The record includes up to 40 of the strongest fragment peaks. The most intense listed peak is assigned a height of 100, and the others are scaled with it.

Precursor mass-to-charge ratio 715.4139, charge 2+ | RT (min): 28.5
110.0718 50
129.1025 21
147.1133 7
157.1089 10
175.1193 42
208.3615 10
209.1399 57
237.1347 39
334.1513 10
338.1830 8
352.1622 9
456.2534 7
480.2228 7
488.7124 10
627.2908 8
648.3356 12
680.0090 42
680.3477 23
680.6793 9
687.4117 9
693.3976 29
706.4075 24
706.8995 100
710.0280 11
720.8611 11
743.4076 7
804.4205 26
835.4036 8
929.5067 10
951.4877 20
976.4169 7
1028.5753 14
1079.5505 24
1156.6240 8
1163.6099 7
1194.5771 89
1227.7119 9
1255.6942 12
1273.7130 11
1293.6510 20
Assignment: RALTATESVVQVR, probability 99%
Calculated mass: 1428.8049 Da
Matched intensity: 32%
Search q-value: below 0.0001
Order taken from the database: A2-E7, S8-V9
Ion assignments:
| m/z | ion |
|---|---|
| 175.1193 | y1 +R |
| 687.4117 | y6 |
| 1273.7130 | y12 |
| 743.4076 | b7 |
| 929.5067 | b9 +SV |
| 1028.5753 | b10 +V |
| 1156.6240 | b11 +Q |
| 1255.6942 | b12 +V |
| 157.1089 | y1-H2O |
| 456.2534 | b9-H2O++ |
| 1227.7119 | a12 |
| 706.4075 | precursor-H2O++ |
| 706.8995 | precursor-NH3++ |

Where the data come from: Sample species: Burkholderia sp. H5.7(2011). The sample: strain: SRS-46; genome: SAMN08567954; material: cells; treatment: untreated (no uranium); dose: 0 µM uranium; time: 1 day; medium: 4 M medium with 0.04% yeast extract. Proteins were digested with trypsin. Acquired on Q Exactive.